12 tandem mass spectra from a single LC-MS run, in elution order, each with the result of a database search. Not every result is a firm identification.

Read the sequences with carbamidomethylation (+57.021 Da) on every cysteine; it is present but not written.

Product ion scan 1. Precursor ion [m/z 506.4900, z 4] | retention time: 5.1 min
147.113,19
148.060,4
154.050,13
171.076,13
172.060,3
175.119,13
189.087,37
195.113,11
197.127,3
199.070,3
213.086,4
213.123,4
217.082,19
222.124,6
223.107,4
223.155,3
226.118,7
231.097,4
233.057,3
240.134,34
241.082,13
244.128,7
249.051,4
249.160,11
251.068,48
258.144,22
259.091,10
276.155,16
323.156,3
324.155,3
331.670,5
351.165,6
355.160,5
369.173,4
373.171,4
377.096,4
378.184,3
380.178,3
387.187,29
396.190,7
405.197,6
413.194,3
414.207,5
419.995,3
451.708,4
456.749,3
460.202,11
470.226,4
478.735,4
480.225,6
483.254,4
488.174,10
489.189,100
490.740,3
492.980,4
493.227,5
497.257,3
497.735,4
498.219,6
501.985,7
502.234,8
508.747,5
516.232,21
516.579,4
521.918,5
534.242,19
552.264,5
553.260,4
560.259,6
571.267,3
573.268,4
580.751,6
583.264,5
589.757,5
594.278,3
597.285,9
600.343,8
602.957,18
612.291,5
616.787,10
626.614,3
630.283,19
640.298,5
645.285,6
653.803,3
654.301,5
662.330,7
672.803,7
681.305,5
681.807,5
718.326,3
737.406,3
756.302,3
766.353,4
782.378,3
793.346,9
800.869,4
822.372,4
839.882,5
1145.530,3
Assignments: nothing assigned
Assignment: no confident match
Precursor neutral mass: 2021.931 Da

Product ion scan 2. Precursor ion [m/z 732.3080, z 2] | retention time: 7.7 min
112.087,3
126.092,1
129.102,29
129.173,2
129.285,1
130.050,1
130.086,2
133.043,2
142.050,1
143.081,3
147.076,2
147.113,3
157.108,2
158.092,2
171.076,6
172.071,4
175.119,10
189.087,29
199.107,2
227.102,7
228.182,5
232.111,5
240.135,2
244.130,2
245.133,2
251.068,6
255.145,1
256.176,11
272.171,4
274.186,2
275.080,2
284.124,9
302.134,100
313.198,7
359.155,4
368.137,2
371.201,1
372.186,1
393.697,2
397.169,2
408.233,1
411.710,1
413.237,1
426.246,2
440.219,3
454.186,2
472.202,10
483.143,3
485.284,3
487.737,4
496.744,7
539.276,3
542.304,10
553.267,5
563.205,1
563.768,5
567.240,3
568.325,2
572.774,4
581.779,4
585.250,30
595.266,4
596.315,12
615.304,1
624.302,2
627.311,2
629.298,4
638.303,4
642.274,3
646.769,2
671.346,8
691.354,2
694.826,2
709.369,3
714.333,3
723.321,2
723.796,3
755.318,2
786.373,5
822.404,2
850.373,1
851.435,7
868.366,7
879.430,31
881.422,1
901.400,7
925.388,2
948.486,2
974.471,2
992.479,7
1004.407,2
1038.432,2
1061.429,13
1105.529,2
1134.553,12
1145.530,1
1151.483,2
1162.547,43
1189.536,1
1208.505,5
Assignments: {"175.119": "y1 +R", "274.186": "y2 +V", "485.284": "y4 +PN", "542.304": "y5 +G", "671.346": "y6 +E", "786.373": "y7 +D", "901.400": "y8 +D", "1061.429": "y9 +C", "1189.536": "y10 +K", "595.266": "y10 2+", "275.080": "b2 +NC", "563.205": "b4 +KC", "157.108": "y1-H2O", "158.092": "y1-NH3", "256.176": "y2-H2O", "371.201": "y3-NH3", "723.796": "parent-NH3 2+", "112.087": "imm(R-NH3)", "133.043": "imm(C(cam))"}
Assignment: NCKCDDEGPNVR
Match confidence: 0.90
Error: +5.8 ppm; Precursor neutral mass: 1462.601 Da

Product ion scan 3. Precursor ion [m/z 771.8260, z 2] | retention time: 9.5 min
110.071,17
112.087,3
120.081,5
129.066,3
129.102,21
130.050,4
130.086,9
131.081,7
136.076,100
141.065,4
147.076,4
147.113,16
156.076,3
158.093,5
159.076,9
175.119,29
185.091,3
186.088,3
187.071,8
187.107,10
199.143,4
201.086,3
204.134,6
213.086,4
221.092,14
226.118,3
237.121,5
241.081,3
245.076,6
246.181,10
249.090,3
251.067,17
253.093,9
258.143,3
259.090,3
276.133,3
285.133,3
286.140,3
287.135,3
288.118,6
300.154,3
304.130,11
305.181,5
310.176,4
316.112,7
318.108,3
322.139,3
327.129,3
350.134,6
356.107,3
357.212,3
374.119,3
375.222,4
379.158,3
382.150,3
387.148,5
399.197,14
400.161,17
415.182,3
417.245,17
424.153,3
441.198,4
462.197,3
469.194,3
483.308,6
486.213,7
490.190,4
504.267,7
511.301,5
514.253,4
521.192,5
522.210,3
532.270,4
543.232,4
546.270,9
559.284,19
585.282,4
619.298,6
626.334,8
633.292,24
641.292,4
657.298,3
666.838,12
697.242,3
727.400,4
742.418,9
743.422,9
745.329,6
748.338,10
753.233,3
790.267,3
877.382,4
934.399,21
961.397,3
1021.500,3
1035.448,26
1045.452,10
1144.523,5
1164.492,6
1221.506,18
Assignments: nothing assigned
Assignment: no reliable match
Precursor neutral mass: 1541.637 Da

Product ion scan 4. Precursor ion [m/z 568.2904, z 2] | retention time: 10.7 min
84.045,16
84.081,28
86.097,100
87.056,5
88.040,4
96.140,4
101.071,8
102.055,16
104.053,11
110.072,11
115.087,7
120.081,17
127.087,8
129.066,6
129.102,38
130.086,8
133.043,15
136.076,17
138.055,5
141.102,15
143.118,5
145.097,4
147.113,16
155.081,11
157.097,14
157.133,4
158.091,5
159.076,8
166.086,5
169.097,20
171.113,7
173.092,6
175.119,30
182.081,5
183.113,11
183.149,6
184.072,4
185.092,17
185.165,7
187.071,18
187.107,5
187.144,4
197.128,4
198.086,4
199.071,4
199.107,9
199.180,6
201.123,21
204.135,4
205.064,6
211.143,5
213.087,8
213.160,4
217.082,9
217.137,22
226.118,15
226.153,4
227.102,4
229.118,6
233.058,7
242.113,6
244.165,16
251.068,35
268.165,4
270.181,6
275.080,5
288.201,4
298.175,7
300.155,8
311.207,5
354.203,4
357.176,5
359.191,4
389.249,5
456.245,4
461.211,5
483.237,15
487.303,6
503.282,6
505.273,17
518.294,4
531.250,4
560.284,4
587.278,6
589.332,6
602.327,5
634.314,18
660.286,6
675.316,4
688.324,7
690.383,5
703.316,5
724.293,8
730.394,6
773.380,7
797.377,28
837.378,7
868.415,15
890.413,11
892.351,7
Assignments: {"175.119": "y1 +R", "505.273": "y5", "634.314": "y6 +E", "797.377": "y7 +Y", "868.415": "y8 +A", "483.237": "y9 2+ +P", "171.113": "b2 +LG", "268.165": "b3 +P", "158.091": "y1-NH3", "143.118": "a2", "226.118": "internal GPA", "84.045": "imm(E-H2O)", "86.097": "imm(L/I)", "102.055": "imm(E)", "136.076": "imm(Y)"}
Assignment: LGPAYETGATR
Match confidence: 0.99
Error: -0.6 ppm; Precursor neutral mass: 1134.566 Da

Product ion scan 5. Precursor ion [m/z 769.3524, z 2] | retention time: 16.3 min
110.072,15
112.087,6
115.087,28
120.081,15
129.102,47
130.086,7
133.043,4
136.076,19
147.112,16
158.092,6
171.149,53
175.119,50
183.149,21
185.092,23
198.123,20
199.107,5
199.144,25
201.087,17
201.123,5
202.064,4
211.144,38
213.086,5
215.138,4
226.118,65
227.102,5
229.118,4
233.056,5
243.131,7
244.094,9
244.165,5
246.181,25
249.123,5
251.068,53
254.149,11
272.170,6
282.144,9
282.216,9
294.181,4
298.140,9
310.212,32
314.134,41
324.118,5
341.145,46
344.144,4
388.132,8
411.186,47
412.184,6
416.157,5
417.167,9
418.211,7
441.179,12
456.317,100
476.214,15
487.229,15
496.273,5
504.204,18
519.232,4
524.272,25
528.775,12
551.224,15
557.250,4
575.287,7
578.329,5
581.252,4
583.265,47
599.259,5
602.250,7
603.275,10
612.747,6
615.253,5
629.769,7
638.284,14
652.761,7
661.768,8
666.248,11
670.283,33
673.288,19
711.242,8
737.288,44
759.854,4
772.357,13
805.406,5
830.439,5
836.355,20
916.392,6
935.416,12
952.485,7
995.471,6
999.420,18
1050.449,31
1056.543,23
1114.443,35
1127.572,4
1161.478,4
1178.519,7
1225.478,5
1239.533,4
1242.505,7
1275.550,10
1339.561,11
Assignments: {"175.119": "y1 +R", "551.224": "y4 +M[Oxidation]ND", "666.248": "y5 +N[Deamidated]", "737.288": "y6 +A", "836.355": "y7 +V", "999.420": "y8 +Y", "1114.443": "y9 +D", "1242.505": "y10 +Q", "1339.561": "y11 +P", "670.283": "y11 2+", "199.144": "b2 +VV", "158.092": "y1-NH3", "487.229": "y4-CH4SO", "602.250": "y5-CH4SO", "673.288": "y6-CH4SO", "772.357": "y7-CH4SO", "935.416": "y8-CH4SO", "1050.449": "y9-CH4SO", "1225.478": "y10-NH3", "612.747": "y10-H2O 2+", "638.284": "y11-CH4SO 2+", "661.768": "y11-NH3 2+", "171.149": "a2", "341.145": "internal PQD", "504.204": "internal PQDY", "603.275": "internal PQDYV", "112.087": "imm(R-NH3)", "136.076": "imm(Y)"}
Assignment: VVPQDYVAN[Deamidated]M[Oxidation]NDR
Match confidence: 0.98
Error: +1.6 ppm; Precursor neutral mass: 1536.690 Da

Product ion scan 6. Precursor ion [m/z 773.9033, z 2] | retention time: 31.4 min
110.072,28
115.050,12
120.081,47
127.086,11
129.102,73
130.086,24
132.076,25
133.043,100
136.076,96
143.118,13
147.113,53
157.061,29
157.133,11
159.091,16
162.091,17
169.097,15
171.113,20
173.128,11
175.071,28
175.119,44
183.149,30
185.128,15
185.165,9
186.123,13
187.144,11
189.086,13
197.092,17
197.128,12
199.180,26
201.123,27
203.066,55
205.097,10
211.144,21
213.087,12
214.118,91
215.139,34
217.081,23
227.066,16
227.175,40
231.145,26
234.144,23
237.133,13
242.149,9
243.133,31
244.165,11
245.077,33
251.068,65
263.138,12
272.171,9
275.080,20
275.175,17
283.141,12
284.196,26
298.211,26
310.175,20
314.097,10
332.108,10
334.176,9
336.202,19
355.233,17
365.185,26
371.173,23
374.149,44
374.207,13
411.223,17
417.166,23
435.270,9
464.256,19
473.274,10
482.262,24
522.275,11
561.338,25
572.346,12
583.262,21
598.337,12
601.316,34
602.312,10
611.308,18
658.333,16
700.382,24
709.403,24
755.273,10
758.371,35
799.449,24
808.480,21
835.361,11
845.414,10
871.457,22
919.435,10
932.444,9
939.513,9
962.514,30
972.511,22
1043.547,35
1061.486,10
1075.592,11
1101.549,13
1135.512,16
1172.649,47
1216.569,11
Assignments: {"147.113": "y1 +K", "234.144": "y2 +S", "365.185": "y3 +M", "464.256": "y4 +V", "601.316": "y5 +H", "700.382": "y6 +V", "799.449": "y7 +V", "962.514": "y8 +Y", "1075.592": "y9 +L", "1172.649": "y10 +P", "214.118": "b2 +VN", "374.149": "b3 +C", "129.102": "y1-H2O", "130.086": "y1-NH3", "658.333": "y11-NH3 2+", "197.092": "b2-NH3", "186.123": "a2", "336.202": "internal VVH", "371.173": "internal CPL", "374.207": "internal PLY", "435.270": "internal VVHV", "473.274": "internal PLYV", "572.346": "internal PLYVV", "709.403": "internal PLYVVH", "110.072": "imm(H)", "133.043": "imm(C(cam))", "136.076": "imm(Y)"}
Assignment: VNCPLYVVHVMSK with an M+1 precursor
Match confidence: 0.99
Precursor neutral mass: 1545.792 Da (M+1 peak)

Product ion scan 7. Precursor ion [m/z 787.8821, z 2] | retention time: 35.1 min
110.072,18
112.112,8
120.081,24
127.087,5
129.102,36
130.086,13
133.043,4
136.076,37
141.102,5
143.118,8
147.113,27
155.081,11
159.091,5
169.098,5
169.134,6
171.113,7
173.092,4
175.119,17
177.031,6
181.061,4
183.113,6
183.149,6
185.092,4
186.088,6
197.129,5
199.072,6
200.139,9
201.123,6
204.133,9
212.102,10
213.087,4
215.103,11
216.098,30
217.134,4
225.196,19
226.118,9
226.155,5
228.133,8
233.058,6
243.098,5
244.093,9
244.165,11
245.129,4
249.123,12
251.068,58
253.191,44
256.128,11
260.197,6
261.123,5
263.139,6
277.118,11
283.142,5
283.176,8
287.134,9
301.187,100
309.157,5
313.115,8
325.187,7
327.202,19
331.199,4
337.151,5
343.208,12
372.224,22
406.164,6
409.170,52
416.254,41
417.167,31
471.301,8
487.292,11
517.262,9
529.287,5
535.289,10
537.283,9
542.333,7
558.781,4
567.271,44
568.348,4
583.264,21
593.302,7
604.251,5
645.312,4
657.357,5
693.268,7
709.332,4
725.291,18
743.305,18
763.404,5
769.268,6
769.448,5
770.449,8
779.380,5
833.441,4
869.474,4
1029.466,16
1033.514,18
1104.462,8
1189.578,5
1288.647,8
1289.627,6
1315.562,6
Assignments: {"147.113": "y1 +K", "260.197": "y2 +I", "471.301": "y4 +PN", "542.333": "y5 +A", "657.357": "y6 +D", "277.118": "b2 +FE", "406.164": "b3 +E", "1104.462": "b9", "1315.562": "b11 +PN", "129.102": "y1-H2O", "130.086": "y1-NH3", "249.123": "a2", "110.072": "imm(H)", "120.081": "imm(F)"}
Assignment: FEELDHFDAPNIK
Match confidence: 0.70
Alternative assignments: something unlisted (confidence 0.30)
Precursor neutral mass: 1573.750 Da

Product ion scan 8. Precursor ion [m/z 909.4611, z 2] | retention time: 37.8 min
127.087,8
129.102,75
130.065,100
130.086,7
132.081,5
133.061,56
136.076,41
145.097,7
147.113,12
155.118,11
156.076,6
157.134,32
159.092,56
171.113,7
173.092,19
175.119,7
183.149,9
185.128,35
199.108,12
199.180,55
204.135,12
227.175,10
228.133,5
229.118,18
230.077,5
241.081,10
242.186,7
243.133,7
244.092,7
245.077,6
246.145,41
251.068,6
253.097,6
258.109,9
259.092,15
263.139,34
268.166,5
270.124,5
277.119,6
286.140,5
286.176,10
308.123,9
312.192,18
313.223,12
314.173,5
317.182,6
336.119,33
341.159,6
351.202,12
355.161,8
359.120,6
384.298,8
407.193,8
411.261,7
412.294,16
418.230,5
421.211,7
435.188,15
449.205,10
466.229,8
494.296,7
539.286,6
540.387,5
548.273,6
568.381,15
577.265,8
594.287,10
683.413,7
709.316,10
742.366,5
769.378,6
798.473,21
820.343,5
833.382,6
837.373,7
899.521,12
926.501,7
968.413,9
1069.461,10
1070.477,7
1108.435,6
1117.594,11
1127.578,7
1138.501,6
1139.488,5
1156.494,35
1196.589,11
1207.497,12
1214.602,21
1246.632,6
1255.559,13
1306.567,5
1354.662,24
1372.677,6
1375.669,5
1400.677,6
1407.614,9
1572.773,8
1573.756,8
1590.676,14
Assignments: {"133.061": "y1 +N", "246.145": "y2 +L", "317.182": "y3 +A", "418.230": "y4 +T", "242.186": "b2 +KI", "313.223": "b3 +A", "412.294": "b4 +V", "568.381": "b6 +GV", "683.413": "b7 +D", "926.501": "b9 +NE", "1127.578": "b12 +SGG", "1214.602": "b13 +S", "1400.677": "b14 +W", "1572.773": "b16 +TA", "228.133": "y2-H2O", "229.118": "y2-NH3", "1196.589": "b13-H2O", "742.366": "b15-H2O 2+", "384.298": "a4", "540.387": "a6", "1372.677": "a14", "268.166": "internal TAL-H2O", "286.176": "internal TAL", "359.120": "internal DNE", "159.092": "imm(W)"}
Assignment: KIAVGVDNESGGSWTALN
Match confidence: 0.99
Error: +6.7 ppm; Precursor neutral mass: 1816.908 Da

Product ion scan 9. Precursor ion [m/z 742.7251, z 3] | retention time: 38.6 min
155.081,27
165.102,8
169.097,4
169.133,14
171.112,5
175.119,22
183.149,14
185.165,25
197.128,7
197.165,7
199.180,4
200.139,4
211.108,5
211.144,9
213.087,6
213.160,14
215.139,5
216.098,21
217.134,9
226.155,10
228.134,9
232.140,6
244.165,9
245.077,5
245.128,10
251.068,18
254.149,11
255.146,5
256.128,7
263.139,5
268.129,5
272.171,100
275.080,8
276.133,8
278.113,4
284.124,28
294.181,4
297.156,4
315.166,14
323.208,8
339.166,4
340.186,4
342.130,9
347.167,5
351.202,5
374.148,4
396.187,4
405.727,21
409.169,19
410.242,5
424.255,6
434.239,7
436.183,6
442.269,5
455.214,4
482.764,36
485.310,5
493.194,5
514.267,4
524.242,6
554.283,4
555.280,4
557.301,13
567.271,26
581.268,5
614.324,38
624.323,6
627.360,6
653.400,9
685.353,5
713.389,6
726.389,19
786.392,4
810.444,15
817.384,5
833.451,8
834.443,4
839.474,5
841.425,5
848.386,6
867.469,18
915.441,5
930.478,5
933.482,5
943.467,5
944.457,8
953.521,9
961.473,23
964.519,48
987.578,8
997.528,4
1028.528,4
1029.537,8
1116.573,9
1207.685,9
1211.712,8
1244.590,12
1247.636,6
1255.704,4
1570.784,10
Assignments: {"726.389": "y7", "839.474": "y8 +L", "953.521": "y9 +N", "1116.573": "y10 +Y", "1570.784": "y14", "213.160": "b2 +IV", "410.242": "b4-H2O", "185.165": "a2"}
Assignment: IVSQVQPDEIYNLGAQSHVK with an M+1 precursor
Match confidence: 0.85
Alternative assignments: something unlisted (confidence 0.15)
Precursor neutral mass: 2225.153 Da (M+1 peak)

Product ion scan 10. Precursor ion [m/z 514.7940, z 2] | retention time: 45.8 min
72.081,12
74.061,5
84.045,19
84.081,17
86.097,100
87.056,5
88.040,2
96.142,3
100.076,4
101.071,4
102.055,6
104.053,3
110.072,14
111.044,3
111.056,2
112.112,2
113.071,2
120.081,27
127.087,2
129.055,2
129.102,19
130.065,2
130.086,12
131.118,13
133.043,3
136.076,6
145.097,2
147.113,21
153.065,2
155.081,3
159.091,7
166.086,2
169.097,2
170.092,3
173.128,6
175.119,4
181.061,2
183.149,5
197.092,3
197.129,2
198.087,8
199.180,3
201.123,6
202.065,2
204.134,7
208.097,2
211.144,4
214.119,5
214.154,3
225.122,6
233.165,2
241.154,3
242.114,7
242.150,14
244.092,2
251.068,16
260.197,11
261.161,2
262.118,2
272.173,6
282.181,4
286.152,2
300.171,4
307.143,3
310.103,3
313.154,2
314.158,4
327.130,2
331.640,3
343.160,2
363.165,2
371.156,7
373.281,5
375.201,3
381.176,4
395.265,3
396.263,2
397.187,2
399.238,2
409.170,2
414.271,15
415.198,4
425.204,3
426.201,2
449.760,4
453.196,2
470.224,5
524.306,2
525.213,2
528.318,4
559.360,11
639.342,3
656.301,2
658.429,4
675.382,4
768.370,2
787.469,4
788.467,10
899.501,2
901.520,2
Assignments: {"147.113": "y1 +K", "260.197": "y2 +I", "373.281": "y3 +L", "559.360": "y4 +W", "658.429": "y5 +V", "787.469": "y6 +E", "901.520": "y7 +N", "242.114": "b2 +[Delta:H(2)C(2)]-TN", "371.156": "b3 +E", "470.224": "b4 +V", "656.301": "b5 +W", "129.102": "y1-H2O", "130.086": "y1-NH3", "453.196": "b4-NH3", "100.076": "a1", "214.119": "a2", "343.160": "a3", "397.187": "internal EVW-H2O", "399.238": "internal VWL", "415.198": "internal EVW", "72.081": "imm(V)", "74.061": "imm(T)", "84.045": "imm(E-H2O)", "84.081": "imm(K-NH3)", "86.097": "imm(L/I)", "87.056": "imm(N)", "102.055": "imm(E)", "159.091": "imm(W)"}
Assignment: [Delta:H(2)C(2)]-TNEVWLIK
Match confidence: 0.90
Error: +3.1 ppm; Precursor neutral mass: 1027.573 Da

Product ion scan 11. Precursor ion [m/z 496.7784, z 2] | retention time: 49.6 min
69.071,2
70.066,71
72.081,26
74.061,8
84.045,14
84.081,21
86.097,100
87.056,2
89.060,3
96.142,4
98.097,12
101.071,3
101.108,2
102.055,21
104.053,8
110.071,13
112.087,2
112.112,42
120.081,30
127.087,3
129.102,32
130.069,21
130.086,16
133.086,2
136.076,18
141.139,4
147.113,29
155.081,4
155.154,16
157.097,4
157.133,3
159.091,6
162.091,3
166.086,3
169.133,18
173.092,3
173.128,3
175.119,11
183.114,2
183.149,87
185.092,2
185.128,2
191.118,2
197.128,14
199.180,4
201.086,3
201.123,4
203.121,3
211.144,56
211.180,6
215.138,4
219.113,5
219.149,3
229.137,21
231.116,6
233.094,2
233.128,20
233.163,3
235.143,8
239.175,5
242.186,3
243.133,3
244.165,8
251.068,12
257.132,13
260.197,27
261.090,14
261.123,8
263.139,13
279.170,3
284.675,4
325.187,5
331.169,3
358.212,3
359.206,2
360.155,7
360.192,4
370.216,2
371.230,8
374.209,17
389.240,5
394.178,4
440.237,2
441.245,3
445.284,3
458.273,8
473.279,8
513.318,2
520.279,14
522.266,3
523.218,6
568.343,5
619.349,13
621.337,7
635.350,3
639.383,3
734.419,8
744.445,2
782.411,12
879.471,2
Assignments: nothing assigned
Assignment: not identified
Precursor neutral mass: 991.542 Da

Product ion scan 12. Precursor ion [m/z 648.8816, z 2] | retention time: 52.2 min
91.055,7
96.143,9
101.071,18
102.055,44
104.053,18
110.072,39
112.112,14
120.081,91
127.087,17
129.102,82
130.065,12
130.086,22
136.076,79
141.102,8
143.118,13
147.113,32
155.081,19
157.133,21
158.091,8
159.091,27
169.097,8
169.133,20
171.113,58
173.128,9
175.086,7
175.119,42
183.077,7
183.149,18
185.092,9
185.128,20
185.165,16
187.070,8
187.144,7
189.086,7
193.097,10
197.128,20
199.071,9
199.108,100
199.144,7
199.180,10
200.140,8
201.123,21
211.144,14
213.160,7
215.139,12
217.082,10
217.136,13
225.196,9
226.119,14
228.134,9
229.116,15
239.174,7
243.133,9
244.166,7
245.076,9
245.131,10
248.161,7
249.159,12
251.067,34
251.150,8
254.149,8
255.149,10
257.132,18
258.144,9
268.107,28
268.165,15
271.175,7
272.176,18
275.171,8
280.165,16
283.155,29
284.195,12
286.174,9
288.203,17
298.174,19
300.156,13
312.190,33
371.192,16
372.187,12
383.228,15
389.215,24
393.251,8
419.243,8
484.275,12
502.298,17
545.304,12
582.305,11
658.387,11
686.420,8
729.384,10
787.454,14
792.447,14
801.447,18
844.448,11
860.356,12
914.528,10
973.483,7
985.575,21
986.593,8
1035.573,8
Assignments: {"147.113": "y1 +K", "275.171": "y2 +Q", "389.215": "y3 +N", "502.298": "y4 +I", "686.420": "y6 +AI", "801.447": "y7 +D", "914.528": "y8 +I", "985.575": "y9 +A", "199.108": "b2 +[Delta:H(2)C(2)]-TA", "312.190": "b3 +I", "383.228": "b4 +A", "129.102": "y1-H2O", "130.086": "y1-NH3", "258.144": "y2-NH3", "372.187": "y3-NH3", "171.113": "a2", "284.195": "a3", "300.156": "internal AID", "371.192": "internal AIDA", "101.071": "imm(Q)"}
Assignment: [Delta:H(2)C(2)]-TAIAIDAIINQK
Match confidence: 0.85
Alternative assignments: something unlisted (confidence 0.15)
Error: +2.9 ppm; Precursor neutral mass: 1295.749 Da

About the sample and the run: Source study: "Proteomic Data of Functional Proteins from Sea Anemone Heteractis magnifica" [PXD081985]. Sample conditions: organism: Heteractis magnifica; material: tentacle tissue. The enzyme used for digestion was trypsin. The spectra come from Q Exactive, and fragmentation was by HCD.